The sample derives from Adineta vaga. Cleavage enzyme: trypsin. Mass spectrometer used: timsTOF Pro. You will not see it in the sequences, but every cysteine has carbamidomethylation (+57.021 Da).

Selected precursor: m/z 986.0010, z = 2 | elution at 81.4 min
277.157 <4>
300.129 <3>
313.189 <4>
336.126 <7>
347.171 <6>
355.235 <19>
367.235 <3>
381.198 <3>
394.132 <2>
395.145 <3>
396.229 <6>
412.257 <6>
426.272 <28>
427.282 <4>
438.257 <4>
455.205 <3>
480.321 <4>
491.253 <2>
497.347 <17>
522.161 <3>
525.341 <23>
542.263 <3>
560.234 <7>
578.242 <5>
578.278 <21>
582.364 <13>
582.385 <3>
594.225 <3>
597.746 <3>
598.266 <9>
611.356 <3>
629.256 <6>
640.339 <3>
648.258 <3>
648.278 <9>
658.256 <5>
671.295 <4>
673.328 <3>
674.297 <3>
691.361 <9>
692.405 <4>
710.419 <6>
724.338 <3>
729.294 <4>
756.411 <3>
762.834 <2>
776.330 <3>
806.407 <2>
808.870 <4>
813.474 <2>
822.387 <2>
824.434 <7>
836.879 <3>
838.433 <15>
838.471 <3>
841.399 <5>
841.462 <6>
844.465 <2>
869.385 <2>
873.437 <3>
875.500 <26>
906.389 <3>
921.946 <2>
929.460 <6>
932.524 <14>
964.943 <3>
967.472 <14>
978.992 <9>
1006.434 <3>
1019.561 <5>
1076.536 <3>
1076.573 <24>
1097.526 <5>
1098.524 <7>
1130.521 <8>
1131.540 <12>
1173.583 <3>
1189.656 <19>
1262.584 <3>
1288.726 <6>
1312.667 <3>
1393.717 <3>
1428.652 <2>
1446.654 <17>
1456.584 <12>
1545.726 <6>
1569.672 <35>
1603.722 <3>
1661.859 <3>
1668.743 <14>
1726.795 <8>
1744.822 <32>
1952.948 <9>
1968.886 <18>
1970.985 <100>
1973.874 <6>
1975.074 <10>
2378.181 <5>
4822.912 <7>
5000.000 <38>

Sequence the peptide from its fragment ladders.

The uncharged mass of the precursor at m/z 986.0010 (2+) is 1969.987 Da.

y fragments, read from the C-terminus, starting with one water and one proton (19.018):
y(n) 491.253: +472.235 = residues left unassigned
y(n) 578.278: +87.025 = S
y(n) 691.361: +113.083 = L/I
y(n) 838.433: +147.072 = F
y(n) 967.472: +129.039 = E
y(n) 1446.654: +479.182 = residues left unassigned
y(n) 1545.726: +99.072 = V
y(n) 1744.822: +199.096 = a gap (could be A + Q, in either order)
MH+ exceeds the last y ion by 226.17, corresponding to tentatively L/I + L/I

b ladder from the N-terminus, baseline proton = 1.007:
b(n) 355.235: +354.228 = residues left unassigned
b(n) 426.272: +71.037 = A
b(n) 525.341: +99.069 = V
b(n) 582.364: +57.023 = G
b(n) 710.419: +128.055 = Q
b(n) 841.462: +131.043 = M
b(n) 1393.717: +552.255 = residues left unassigned

b 355.235 plus y 1744.822 differs from the neutral mass plus two protons by 128.06 = Q
b 841.462 plus y 967.472 differs from the neutral mass plus two protons by 163.07 = Y

Putting the steps together: {226.17}QAVGQMYEFLS{472.235}. This is not a full sequence. L stands for leucine or isoleucine, which have the same mass.

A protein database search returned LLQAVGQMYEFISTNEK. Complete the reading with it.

Gap 226.17 -> LL (226.168)
Gap 472.235 -> TNEK (472.228)
Calculated mass 1969.982 Da; observed 1969.987 Da.

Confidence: almost certain, 99%
Peak identities:
1970.985 → parent
1744.822 → y15
426.272 → b4
525.341 → b5
578.278 → y5
355.235 → b3
497.347 → a5
1446.654 → y12
838.433 → y7
967.472 → y8
582.364 → b6
691.361 → y6
1726.795 → y15-H2O
824.434 → b8-NH3
710.419 → b7
1545.726 → y13
841.462 → b8
412.257 → internal LQAV
929.460 → y16^2+
692.405 → b7-H2O
313.189 → internal LQA
1393.717 → b12
1428.652 → y12-H2O
491.253 → y4